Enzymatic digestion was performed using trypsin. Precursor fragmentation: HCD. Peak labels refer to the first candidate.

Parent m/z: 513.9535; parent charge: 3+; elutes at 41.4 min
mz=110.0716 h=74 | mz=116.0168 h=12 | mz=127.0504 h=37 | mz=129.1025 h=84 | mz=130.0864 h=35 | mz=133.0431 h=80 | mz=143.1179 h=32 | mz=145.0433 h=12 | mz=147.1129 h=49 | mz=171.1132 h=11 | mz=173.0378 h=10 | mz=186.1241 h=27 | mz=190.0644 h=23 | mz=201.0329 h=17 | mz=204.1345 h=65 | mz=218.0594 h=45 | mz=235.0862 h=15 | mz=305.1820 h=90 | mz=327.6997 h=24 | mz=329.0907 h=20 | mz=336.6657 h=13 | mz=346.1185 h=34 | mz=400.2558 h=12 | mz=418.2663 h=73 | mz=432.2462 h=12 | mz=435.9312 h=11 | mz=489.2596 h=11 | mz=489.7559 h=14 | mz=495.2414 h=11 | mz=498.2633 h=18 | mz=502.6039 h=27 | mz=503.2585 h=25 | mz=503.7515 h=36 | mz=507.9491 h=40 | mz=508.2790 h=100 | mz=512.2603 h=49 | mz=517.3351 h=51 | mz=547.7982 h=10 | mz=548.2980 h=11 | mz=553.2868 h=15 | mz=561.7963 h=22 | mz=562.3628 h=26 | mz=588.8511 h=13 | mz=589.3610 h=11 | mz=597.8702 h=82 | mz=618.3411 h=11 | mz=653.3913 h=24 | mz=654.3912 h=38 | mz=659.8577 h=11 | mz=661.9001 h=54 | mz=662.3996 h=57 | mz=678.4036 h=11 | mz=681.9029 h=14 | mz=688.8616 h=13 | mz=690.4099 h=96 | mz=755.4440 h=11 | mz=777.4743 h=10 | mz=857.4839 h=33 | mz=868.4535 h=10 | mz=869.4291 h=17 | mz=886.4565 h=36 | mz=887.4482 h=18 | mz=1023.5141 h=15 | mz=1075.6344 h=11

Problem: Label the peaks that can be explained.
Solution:
| m/z | ion |
|---|---|
| 147.1129 | y1 |
| 204.1345 | y2 |
| 305.1820 | y3 |
| 418.2663 | y4 |
| 517.3351 | y5 |
| 654.3912 | y6 |
| 327.6997 | y6++ |
| 755.4440 | y7 |
| 597.8702 | y11++ |
| 661.9001 | y12++ |
| 690.4099 | y13++ |
| 218.0594 | b2 |
| 346.1185 | b3 |
| 336.6657 | b6++ |
| 886.4565 | b8 |
| 1023.5141 | b9 |
| 512.2603 | b9++ |
| 561.7963 | b10++ |
| 618.3411 | b11++ |
| 129.1025 | y1-H2O |
| 130.0864 | y1-NH3 |
| 186.1241 | y2-H2O |
| 400.2558 | y4-H2O |
| 589.3610 | y11-NH3++ |
| 653.3913 | y12-NH3++ |
| 681.9029 | y13-NH3++ |
| 329.0907 | b3-NH3 |
| 868.4535 | b8-H2O |
| 869.4291 | b8-NH3 |
| 503.2585 | b9-H2O++ |
| 503.7515 | b9-NH3++ |
| 553.2868 | b10-NH3++ |
| 659.8577 | b12-H2O++ |
| 688.8616 | b13-NH3++ |
| 133.0431 | a1 |
| 190.0644 | a2 |
| 507.9491 | precursor-H2O+++ |
| 508.2790 | precursor-NH3+++ |
| 143.1179 | int AV-CO |
| 171.1132 | int AV |
| 110.0716 | imm. H |
| 662.3996 | y12++ M+1 |

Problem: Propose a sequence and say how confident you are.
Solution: C(cam)GQAVRLTHVLTGK
Probability: 99%
Other contenders: none close